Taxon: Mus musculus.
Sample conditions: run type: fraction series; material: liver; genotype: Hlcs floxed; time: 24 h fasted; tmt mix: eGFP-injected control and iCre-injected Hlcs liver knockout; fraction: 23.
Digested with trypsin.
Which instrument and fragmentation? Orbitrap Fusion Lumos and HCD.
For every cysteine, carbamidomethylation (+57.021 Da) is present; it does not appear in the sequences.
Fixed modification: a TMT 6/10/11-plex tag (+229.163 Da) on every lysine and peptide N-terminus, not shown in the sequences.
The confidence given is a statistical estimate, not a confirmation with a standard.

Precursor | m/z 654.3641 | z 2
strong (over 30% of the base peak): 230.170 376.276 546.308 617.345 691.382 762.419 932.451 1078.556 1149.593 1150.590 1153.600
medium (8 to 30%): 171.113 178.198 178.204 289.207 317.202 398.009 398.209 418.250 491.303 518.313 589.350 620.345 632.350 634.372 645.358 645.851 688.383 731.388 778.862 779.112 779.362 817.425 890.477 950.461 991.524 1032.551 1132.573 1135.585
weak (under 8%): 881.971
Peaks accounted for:
376.276	y1 +K
491.303	y2 +D
620.345	y3 +E
691.382	y4 +A
762.419	y5 +A
890.477	y6 +Q
991.524	y7 +T
317.202	b1 +S
418.250	b2 +T
546.308	b3 +Q
617.345	b4 +A
688.383	b5 +A
817.425	b6 +E
932.451	b7 +D
289.207	a1
518.313	a3
589.350	a4
645.358	p-H2O 2+
645.851	p-NH3 2+
230.170	intact tag
Shortlist:
- STQAAEDK: firm
Modifications: only the fixed ones
Monoisotopic mass: 1306.7134 Da
Bond coverage: 7 of 7
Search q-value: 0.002
Organism: Mus musculus
Observed mass: 1306.714 Da
Termini: one end was not made by the enzyme
Residues the ladder does not order: none